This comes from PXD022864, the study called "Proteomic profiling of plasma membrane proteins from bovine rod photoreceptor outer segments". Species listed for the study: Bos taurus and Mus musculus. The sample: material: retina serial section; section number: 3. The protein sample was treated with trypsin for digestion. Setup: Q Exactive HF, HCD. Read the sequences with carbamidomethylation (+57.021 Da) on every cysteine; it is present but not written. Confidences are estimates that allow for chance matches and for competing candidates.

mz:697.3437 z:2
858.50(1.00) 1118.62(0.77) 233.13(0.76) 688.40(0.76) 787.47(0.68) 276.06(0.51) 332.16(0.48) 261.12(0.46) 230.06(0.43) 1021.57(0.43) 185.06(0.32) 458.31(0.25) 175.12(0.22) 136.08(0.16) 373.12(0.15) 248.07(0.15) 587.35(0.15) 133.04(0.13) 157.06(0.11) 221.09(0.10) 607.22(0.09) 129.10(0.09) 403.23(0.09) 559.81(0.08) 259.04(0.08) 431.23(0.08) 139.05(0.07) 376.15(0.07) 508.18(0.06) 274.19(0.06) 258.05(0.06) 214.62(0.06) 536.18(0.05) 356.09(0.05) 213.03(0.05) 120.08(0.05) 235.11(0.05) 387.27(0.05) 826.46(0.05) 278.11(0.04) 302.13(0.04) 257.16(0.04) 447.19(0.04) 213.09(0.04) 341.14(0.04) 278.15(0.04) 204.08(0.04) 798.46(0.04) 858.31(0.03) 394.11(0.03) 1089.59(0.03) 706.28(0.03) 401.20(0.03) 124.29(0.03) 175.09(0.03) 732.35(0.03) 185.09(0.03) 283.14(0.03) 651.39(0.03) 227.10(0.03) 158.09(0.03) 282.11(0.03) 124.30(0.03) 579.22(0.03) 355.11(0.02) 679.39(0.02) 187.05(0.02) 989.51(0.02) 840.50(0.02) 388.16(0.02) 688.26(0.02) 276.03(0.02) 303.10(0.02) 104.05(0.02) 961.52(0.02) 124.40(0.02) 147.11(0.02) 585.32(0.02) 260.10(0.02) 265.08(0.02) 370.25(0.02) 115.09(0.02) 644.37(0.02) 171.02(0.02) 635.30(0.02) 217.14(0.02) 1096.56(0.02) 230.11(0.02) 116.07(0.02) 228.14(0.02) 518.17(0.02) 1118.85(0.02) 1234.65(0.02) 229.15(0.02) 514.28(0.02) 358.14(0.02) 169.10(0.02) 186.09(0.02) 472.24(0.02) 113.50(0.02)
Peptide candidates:
  CDPYAVTEAIVR (almost certain, 99%)
Formula: C60H96N16O20S | Bonds covered: 10 of 11 | Neutral mass: 1392.673 Da | Order not fixed by the main ion series: C1-D2
Assignments: 133.04 [a1] | 136.08 [imm. Y] | 158.09 [y1-NH3] | 175.12 [y1] | 185.09 [internal-DP-CO] | 213.09 [internal-DP] | 233.13 [internal-PY-CO] | 235.11 [internal-YA] | 248.07 [a2] | 257.16 [y2-NH3] | 258.05 [b2-H2O] | 261.12 [internal-PY] | 274.19 [y2] | 276.06 [b2] | 302.13 [internal-TEA] | 332.16 [internal-PYA] | 355.11 [b3-H2O] | 370.25 [y3-NH3] | 373.12 [b3] | 376.15 [internal-DPY] | 387.27 [y3] | 401.20 [internal-AVTE] | 431.23 [internal-PYAV] | 447.19 [internal-DPYA] | 458.31 [y4] | 508.18 [a4] | 518.17 [b4-H2O] | 536.18 [b4] | 559.81 [y10²⁺] | 579.22 [a5] | 587.35 [y5] | 607.22 [b5] | 688.40 [y6] | 706.28 [b6] | 787.47 [y7] | 840.50 [y8-H2O] | 858.50 [y8] | 1021.57 [y9] | 1118.62 [y10]